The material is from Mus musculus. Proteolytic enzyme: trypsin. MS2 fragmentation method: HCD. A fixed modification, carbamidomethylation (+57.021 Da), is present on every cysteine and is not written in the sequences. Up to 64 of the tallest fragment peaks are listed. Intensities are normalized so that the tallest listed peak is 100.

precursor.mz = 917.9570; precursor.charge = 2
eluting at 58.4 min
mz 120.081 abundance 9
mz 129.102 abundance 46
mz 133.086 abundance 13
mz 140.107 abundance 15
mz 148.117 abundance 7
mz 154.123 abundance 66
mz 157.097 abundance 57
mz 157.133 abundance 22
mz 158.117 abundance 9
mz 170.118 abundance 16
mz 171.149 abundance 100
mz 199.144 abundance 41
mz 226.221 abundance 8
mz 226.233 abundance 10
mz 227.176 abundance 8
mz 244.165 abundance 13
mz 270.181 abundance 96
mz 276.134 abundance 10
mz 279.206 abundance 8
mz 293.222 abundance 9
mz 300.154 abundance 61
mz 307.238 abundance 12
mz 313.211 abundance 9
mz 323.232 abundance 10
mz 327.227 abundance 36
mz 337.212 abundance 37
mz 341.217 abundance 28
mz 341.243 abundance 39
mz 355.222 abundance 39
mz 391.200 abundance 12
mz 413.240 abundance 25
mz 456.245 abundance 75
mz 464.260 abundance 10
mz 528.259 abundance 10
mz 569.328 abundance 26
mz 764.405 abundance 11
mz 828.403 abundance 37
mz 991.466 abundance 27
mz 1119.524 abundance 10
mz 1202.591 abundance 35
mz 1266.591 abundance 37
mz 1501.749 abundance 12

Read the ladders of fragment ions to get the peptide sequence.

With a charge of 2+, the precursor at m/z 917.9570 amounts to 1833.899 Da as a neutral molecule.

Reading the y ions from the C-terminus, with water plus a proton (19.018) as the start:
y2 244.165: +225.147 = tentatively K + P, order unknown
y3 391.200: +147.035 = M(+15.99)
y4 528.259: +137.059 = H
y ion 828.403: +300.144 = an open gap
y ion 991.466: +163.063 = Y
y ion 1119.524: +128.058 = Q
y ion 1266.591: +147.067 = F
Subtract the last y ion from the whole peptide (MH+): 568.32 = an open gap

b series, reading in from the N-terminus, initial value a proton (1.007):
b ion 157.097: +156.090 = tentatively R, or G + V, order unknown
b ion 270.181: +113.084 = L/I
b ion 341.217: +71.036 = A
b ion 456.245: +115.028 = D
b ion 569.328: +113.083 = L/I

That gives [gap 156.090]LADLFQY[gap 300.144]HM(ox)[gap 225.147]; these steps do not settle the rest. L stands for leucine or isoleucine, which have the same mass.

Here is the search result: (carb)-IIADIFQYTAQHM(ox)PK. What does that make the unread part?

- (carb)-I: calculated 156.090, observed 156.090
- TAQ: calculated 300.143, observed 300.144
- PK: calculated 225.148, observed 225.147
Calculated mass 1833.908 Da; observed 1833.899 Da.

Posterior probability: 90%
Ions assigned: b2 270.181, b4 456.245, internal-IAD 300.154, b1 157.097, a1 129.102, y7 828.403, y10 1266.591, y10-64 1202.591, b3 341.217, y8 991.466, b5 569.328, internal-IADI 413.240, y2 244.165, y3 391.200, y13-64 1501.749, y7-64 764.405, internal-FQ 276.134, y9 1119.524, y4-64 464.260, y4 528.259, imm F 120.081